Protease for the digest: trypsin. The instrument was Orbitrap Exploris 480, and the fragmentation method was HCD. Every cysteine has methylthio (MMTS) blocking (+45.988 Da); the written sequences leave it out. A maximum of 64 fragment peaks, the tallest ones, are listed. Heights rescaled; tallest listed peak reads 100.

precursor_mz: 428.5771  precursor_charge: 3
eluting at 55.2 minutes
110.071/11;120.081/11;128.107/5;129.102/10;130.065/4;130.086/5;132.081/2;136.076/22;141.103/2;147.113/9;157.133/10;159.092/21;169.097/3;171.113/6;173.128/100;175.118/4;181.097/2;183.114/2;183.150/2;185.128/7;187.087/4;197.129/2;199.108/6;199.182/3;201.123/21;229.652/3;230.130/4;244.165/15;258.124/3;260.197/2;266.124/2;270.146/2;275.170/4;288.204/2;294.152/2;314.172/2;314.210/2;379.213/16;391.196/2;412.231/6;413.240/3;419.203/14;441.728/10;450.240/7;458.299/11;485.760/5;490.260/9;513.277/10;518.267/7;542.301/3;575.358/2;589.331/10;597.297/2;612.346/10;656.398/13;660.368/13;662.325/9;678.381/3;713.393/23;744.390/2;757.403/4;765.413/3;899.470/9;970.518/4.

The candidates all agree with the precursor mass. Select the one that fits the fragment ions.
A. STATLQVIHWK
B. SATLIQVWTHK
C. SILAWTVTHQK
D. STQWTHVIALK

C, sequence SILAWTVTHQK.

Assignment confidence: 99%
Annotation: a2 = 173.128 | y6 = 713.393 | imm(W) = 159.092 | b2 = 201.123 | imm(H) = 110.071 | internal LA-CO = 157.133 | y1-H2O = 129.102 | y7-NH3^2 = 441.728 | y5 = 612.346 | y4 = 513.277 | y7 = 899.470 | y1 = 147.113 | y7^2 = 450.240 | internal LA = 185.128 | y3 = 412.231 | y8^2 = 485.760 | y1-NH3 = 130.086 | y8 = 970.518 | internal AW-CO = 230.130 | y2 = 275.170 | internal AW = 258.124 | y9^2 = 542.301 | internal HQ = 266.124 | b2-H2O = 183.114 | b3 = 314.210
Looks chimeric with: RFDVSGYPTLK (3+, m/z 428.23): y2 = 260.197 | b3 = 419.203 | y4 = 458.299 | b6 = 662.325 | y6 = 678.381 | y7 = 765.413